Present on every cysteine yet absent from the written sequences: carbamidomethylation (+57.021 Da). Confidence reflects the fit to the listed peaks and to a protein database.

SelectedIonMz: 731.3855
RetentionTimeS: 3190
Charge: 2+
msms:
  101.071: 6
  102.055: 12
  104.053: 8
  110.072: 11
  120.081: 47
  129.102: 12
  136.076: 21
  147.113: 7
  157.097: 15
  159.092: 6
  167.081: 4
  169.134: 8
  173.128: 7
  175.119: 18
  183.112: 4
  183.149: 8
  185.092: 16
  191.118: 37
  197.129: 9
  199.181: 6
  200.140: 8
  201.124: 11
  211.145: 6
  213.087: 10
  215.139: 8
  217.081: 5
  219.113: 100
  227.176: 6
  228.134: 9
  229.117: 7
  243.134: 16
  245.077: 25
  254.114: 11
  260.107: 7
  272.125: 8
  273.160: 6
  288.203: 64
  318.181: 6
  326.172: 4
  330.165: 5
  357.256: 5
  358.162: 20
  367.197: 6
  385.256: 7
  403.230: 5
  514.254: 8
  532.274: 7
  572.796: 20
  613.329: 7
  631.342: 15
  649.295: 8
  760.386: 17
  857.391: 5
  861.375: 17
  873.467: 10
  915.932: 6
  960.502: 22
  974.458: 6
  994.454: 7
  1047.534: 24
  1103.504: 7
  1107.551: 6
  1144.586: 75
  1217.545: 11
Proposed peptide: FAVPSSLEVEDLR, very strong, 99%
Error: +3.6 ppm | Share of listed intensity explained: 74% | Cleavages seen: 11 of 12 | From protein: Protein BZZ1 (BZZ1, P38822) | Observed mass: 1460.756 Da | Order taken from the database: F1-A2
Peaks accounted for:
- E immonium, 102.055
- F immonium, 120.081
- PS-CO internal, 157.097
- PS-H2O internal, 167.081
- VP-CO internal, 169.134
- SL-CO internal, 173.128
- y1, 175.119
- SL-H2O internal, 183.112
- PS internal, 185.092
- a2, 191.118
- VP internal, 197.129
- SL internal, 201.124
- LE-CO internal, 215.139
- ED-CO internal, 217.081
- b2, 219.113
- EV internal, 229.117
- LE internal, 243.134
- ED internal, 245.077
- PSS-H2O internal, 254.114
- PSS internal, 272.125
- y2, 288.203
- b3, 318.181
- SLE internal, 330.165
- EVE internal, 358.162
- y3, 403.230
- PSSLE internal, 514.254
- y4, 532.274
- y10++, 572.796
- y5-H2O, 613.329
- y5, 631.342
- y6, 760.386
- y7, 873.467
- y8, 960.502
- y9, 1047.534
- y10, 1144.586

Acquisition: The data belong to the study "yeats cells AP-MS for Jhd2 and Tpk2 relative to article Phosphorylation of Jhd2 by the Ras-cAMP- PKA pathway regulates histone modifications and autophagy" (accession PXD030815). Taxon: Saccharomyces cerevisiae. Conditions of this sample: material: affinity-purified protein complexes from cell lysate; medium: YPD rich medium; time: grown to OD600 1.0; extract: anti-FLAG or IgG bead affinity purification, on-bead trypsin digest. Protein cleavage by trypsin. MS instrument: Q Exactive HF | fragmentation: HCD.